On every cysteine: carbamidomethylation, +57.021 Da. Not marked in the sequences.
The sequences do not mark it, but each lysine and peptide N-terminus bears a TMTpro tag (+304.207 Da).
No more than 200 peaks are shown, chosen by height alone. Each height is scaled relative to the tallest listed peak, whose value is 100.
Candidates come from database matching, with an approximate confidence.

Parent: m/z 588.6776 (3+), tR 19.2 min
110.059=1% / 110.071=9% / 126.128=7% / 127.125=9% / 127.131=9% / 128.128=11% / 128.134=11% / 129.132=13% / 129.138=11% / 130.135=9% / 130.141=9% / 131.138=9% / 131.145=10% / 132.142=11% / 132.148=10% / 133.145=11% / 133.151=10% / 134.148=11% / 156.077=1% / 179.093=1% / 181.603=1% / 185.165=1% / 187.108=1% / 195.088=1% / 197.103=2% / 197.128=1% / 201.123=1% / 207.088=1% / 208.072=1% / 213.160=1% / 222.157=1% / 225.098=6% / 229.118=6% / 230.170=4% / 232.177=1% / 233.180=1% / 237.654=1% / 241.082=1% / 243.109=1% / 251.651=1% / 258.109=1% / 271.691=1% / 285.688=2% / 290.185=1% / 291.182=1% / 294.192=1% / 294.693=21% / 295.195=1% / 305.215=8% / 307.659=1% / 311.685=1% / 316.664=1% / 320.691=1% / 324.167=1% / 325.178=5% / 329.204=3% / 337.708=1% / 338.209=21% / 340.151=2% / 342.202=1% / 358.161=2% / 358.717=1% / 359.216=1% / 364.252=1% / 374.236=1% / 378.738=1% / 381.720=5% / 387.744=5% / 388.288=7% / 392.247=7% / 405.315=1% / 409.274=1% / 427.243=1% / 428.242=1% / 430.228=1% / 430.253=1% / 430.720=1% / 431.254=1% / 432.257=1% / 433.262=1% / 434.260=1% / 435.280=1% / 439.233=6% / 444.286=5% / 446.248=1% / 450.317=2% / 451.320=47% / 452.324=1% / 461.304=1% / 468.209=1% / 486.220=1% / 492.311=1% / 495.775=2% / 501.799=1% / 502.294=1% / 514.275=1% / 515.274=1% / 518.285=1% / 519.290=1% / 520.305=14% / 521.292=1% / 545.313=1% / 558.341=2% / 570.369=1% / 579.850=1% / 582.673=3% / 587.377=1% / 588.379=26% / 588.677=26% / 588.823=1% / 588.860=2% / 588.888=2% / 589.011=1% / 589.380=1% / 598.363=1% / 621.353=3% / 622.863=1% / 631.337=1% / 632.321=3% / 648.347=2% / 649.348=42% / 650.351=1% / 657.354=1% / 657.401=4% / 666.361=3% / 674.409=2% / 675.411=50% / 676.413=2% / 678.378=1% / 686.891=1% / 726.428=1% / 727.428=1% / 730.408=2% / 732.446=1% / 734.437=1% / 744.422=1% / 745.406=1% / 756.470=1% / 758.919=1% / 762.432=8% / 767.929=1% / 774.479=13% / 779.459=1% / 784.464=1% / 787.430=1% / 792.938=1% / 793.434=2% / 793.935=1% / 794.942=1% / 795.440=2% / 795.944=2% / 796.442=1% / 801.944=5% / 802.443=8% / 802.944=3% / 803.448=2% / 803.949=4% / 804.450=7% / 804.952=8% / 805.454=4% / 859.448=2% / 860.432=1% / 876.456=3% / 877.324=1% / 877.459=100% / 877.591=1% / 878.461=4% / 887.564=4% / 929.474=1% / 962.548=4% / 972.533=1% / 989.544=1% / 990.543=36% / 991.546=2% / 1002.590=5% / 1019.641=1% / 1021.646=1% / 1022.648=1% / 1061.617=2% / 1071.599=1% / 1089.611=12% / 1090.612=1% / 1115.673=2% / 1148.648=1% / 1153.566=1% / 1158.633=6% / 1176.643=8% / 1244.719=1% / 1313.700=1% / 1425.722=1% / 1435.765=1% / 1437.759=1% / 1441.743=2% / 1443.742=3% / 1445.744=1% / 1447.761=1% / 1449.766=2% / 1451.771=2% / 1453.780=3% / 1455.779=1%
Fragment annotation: {"110.071": "imm H", "126.128": "tag reporter", "127.125": "tag reporter", "127.131": "tag reporter", "128.128": "tag reporter", "128.134": "tag reporter", "129.132": "tag reporter", "129.138": "tag reporter", "130.135": "tag reporter", "130.141": "tag reporter", "131.138": "tag reporter", "131.145": "tag reporter", "132.142": "tag reporter", "132.148": "tag reporter", "133.145": "tag reporter", "133.151": "tag reporter", "134.148": "tag reporter", "185.165": "int. LV-CO", "187.108": "int. VS", "197.103": "int. SH-CO", "201.123": "int. LD-CO", "207.088": "int. SH-H2O", "213.160": "int. LV", "225.098": "int. SH", "229.118": "int. LD", "258.109": "int. QE", "294.693": "y2 2+", "295.195": "y2 2+ M+1", "305.215": "cleaved tag", "324.167": "int. VSH", "329.204": "y3-H2O 2+", "338.209": "y3 2+", "340.151": "int. ELD-H2O", "342.202": "int. LDL", "358.161": "int. ELD", "364.252": "a1", "378.738": "y4-H2O 2+", "387.744": "y4 2+", "392.247": "b1", "435.280": "y5-H2O 2+", "444.286": "y5 2+", "451.320": "y1", "452.324": "y1 M+1", "486.220": "int. QELD", "492.311": "a2", "501.799": "y6 2+", "502.294": "b2-H2O", "520.305": "b2", "558.341": "y7 2+", "570.369": "y2-H2O", "582.673": "prec-H2O 3+", "588.677": "prec 3+", "621.353": "a3", "622.863": "y8 2+", "631.337": "b3-H2O", "632.321": "b3-NH3", "648.347": "b9-H2O 2+", "649.348": "b3", "650.351": "b3 M+1", "657.354": "b9 2+", "657.401": "y3-H2O", "675.411": "y3", "676.413": "y3 M+1", "678.378": "y9-NH3 2+", "686.891": "y9 2+", "734.437": "a4", "744.422": "b4-H2O", "745.406": "b4-NH3", "756.470": "y4-H2O", "762.432": "b4", "774.479": "y4", "859.448": "b5-H2O", "860.432": "b5-NH3", "877.459": "b5", "878.461": "b5 M+1", "887.564": "y5", "962.548": "a6", "972.533": "b6-H2O", "990.543": "b6", "991.546": "b6 M+1", "1002.590": "y6", "1061.617": "a7", "1071.599": "b7-H2O", "1089.611": "b7", "1090.612": "b7 M+1", "1115.673": "y7", "1148.648": "a8", "1158.633": "b8-H2O", "1176.643": "b8", "1244.719": "y8", "1313.700": "b9"}
Best match: SQELDLVSHK
Probability correct: 0.99
Error: +2.0 ppm | Bonds covered: 9 of 9 | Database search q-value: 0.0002 | Source protein: Nucleobindin-2 (Nucb2, P81117) | Protein positions: 89-98 | Protein's organism: Mus musculus | Specificity: one end was not made by the enzyme | Residues the ladder does not order: none

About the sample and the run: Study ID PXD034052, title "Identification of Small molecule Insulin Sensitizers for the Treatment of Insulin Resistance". The specimen is from Mus musculus. Sample conditions: multiplex: pooled TMTpro-16plex channels of mixed experimental conditions. Protease for the digest: trypsin. The fragmentation method was HCD, and the measurements were made on Orbitrap Eclipse.